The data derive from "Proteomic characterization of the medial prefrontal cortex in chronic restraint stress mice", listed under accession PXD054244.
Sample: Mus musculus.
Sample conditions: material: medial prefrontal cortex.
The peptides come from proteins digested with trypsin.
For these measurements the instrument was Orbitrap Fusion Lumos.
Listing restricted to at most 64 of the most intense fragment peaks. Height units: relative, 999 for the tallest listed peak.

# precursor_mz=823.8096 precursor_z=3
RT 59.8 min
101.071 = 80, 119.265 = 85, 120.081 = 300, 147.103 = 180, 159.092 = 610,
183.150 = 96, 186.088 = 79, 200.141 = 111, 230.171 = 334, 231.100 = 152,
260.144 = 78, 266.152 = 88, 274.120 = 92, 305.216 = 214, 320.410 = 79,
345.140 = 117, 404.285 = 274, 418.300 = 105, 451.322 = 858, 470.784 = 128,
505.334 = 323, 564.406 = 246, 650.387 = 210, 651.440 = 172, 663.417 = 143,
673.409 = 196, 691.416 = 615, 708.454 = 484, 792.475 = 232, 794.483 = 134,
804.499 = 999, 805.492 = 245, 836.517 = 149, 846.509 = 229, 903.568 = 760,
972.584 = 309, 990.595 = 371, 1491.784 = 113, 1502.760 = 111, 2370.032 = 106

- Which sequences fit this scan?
  1. [TMTpro]-VTWLVSWTENIQGSIK[TMTpro]	99%

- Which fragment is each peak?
  451.322 y1, 564.406 y2, 651.440 y3, 708.454 y4, 836.517 y5, 404.285 b1, 505.334 b2, 691.416 b3, 804.499 b4, 903.568 b5, 990.595 b6, 673.409 b3-H2O, 972.584 b6-H2O, 663.417 a3, 186.088 internal QG, 231.100 internal TE, 274.120 internal SW, 345.140 internal TEN, 101.071 immonium Q, 159.092 immonium W, 305.216 tag ion

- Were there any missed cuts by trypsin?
  No missed sites.